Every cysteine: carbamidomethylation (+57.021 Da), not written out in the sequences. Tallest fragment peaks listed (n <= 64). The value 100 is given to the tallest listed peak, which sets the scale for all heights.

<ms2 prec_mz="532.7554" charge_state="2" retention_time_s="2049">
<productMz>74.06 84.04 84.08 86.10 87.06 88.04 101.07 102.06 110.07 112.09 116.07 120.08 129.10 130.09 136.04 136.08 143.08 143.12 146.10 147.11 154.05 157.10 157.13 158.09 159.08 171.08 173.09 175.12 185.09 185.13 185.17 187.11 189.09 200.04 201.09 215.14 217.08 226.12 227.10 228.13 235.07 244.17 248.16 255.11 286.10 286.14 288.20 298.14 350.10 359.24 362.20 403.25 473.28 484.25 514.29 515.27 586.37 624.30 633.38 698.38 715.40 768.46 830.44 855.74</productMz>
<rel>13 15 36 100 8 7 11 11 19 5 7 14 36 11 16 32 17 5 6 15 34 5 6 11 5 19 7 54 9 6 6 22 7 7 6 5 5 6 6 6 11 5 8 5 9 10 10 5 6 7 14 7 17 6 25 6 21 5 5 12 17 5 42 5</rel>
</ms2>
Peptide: SM[Oxidation]DEINALR
Assignment confidence: very high
Calculated mass: 1063.4968 Da
Share of listed intensity explained: 43%
Bond coverage: 7 of 8
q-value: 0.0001
Residues the ladder does not order: S1-M2
Fragment ions:
ion	m/z
E-18 immonium	84.04
L/I immonium	86.10
N immonium	87.06
D immonium	88.04
E immonium	102.06
R-17 immonium	112.09
y1-17	158.09
b2-64	171.08
y1	175.12
b2	235.07
b3-64	286.10
y2	288.20
b3	350.10
y3	359.24
y4	473.28
y5	586.37
y6-17	698.38
y6	715.40
y7	830.44

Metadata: Proteolytic enzyme: trypsin. MS instrument: Q Exactive | fragmentation: HCD.